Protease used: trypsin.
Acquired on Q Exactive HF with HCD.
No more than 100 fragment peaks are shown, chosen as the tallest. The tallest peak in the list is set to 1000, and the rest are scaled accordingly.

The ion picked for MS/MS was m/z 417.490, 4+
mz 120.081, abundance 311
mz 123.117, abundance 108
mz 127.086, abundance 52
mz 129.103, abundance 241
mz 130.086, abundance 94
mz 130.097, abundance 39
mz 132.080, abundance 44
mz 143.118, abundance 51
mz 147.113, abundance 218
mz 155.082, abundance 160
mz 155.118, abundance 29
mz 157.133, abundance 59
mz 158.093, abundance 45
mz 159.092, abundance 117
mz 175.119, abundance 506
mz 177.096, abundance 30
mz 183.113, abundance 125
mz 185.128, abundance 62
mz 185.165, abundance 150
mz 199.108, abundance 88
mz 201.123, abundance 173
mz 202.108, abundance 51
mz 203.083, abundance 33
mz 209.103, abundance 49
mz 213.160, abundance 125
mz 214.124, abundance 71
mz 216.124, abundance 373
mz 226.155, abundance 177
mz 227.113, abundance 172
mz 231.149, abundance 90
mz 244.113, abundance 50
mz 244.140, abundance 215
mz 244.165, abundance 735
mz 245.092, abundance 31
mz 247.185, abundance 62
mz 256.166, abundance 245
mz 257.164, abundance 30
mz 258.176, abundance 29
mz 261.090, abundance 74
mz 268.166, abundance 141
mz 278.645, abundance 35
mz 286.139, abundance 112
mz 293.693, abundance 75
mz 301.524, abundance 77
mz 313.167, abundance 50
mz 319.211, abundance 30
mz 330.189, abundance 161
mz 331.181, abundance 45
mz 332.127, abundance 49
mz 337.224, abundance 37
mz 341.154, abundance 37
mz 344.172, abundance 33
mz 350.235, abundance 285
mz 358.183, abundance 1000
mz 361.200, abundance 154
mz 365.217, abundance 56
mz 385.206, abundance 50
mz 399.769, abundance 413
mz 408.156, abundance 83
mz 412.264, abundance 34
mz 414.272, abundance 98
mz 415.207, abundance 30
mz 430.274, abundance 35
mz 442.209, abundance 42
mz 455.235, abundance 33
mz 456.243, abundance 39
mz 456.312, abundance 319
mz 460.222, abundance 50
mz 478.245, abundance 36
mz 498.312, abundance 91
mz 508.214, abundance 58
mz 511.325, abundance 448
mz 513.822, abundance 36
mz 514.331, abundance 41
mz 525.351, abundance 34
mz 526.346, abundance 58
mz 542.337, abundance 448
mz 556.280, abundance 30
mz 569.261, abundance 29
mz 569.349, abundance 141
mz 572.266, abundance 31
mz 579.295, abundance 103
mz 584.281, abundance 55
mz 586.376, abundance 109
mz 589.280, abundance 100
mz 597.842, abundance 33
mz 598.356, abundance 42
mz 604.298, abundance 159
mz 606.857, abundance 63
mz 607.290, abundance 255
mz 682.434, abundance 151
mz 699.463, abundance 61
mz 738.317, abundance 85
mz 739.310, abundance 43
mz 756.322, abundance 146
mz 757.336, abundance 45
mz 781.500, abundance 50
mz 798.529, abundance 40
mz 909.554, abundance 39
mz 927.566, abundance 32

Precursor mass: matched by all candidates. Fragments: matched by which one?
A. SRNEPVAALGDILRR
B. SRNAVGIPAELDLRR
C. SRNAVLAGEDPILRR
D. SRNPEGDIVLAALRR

Best fit: D
The b and y ions that match come to 7 for A, 3 for B, 4 for C and 17 for D.

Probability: 99%
Fragment annotation: 358.183 (b3); 175.119 (y1); 542.337 (y10^2); 399.769 (y7^2); 456.312 (y8^2); 350.235 (y6^2); 256.166 (int. LAA); 244.140 (b2); 227.113 (b2-NH3); 330.189 (a3); 682.434 (y6-NH3); 185.165 (int. IV-CO); 756.322 (b7); 569.349 (y5-NH3); 213.160 (int. IV); 286.139 (int. GDI); 586.376 (y5); 498.312 (y4-NH3); 738.317 (b7-H2O); 293.693 (y5^2); 606.857 (y11^2); 185.128 (int. LA); 699.463 (y6); 157.133 (int. LA-CO); 584.281 (b5); 781.500 (y7-NH3); 385.206 (int. GDIV); 158.093 (y1-NH3); 739.310 (b7-NH3); 798.529 (y7); 341.154 (b3-NH3); 513.822 (y9^2); 412.264 (int. AALR); 455.235 (b4); 556.280 (a5); 258.176 (y4^2)
Likely co-fragmented peptide: KAMEFMPGLPK (3+, m/z 416.89): 147.113 (y1); 244.165 (y2); 331.181 (b3); 414.272 (y4); 460.222 (b4); 511.325 (y5); 607.290 (b5)